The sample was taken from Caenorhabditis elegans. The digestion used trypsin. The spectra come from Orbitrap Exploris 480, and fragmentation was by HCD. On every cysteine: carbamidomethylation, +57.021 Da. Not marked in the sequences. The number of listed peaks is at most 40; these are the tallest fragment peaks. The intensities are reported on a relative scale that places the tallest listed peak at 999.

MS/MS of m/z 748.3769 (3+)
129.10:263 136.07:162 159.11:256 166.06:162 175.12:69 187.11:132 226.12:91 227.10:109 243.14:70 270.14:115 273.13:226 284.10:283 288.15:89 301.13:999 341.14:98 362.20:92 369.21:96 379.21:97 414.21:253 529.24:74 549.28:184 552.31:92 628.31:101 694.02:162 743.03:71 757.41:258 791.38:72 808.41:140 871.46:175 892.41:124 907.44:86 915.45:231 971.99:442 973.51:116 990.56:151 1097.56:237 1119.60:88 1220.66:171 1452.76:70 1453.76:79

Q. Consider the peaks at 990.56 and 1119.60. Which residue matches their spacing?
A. The step is 129.04; glutamate (E) has residue mass 129.04 and matches it.

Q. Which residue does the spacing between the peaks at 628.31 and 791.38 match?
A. Gap: 163.07 | Match: tyrosine (Y) | Residue mass: 163.06

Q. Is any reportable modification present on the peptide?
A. No modifications to list.

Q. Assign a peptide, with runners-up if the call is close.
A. YHIDVYTMTENKPVTIYR [0.99]

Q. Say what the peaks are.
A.
175.12,y1 +R
552.31,y4 +TIY
990.56,y8
1119.60,y9 +E
1220.66,y10 +T
1452.76,y12 +TM
808.41,y13^2 +Y
915.45,y15^2 +DV
971.99,y16^2 +I
694.02,y17^3 +H
301.13,b2 +YH
414.21,b3 +I
529.24,b4 +D
628.31,b5 +V
791.38,b6 +Y
892.41,b7 +T
273.13,a2
243.14,int NK
136.07,imm(Y)
1453.76,y12 13C